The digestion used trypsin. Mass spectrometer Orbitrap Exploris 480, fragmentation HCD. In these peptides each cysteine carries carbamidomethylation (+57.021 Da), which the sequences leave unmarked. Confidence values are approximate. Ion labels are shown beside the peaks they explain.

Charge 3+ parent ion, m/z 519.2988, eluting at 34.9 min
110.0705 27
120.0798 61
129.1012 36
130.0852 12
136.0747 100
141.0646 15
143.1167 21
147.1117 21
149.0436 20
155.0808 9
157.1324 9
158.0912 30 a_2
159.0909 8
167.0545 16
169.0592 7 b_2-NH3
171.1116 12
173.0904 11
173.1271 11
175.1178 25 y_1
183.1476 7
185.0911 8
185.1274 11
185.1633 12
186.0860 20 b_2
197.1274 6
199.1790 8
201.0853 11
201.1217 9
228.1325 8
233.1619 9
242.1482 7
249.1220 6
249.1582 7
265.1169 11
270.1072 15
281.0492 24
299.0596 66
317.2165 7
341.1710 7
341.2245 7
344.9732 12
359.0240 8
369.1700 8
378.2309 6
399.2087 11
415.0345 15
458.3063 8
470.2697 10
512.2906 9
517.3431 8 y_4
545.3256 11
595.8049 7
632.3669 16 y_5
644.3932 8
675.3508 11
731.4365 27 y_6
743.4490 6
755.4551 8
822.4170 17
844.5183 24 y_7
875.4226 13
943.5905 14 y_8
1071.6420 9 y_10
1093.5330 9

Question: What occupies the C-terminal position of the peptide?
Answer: That is arginine (R).

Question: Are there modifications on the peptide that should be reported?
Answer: The answer is no.

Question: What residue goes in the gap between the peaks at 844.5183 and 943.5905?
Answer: The difference is 99.0722, which corresponds to valine (V), residue mass 99.0684.

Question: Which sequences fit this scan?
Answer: NAGLEGAVIVDTIKR
Confidence in the match: 99%

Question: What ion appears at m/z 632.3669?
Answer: That's y_5 at m/z 632.3669, in other words the last 5 residues (DTIKR), charge 1+.

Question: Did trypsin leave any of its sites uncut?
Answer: 1, after K14.

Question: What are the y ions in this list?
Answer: y1, y4, y5, y6, y7, y8 and y10.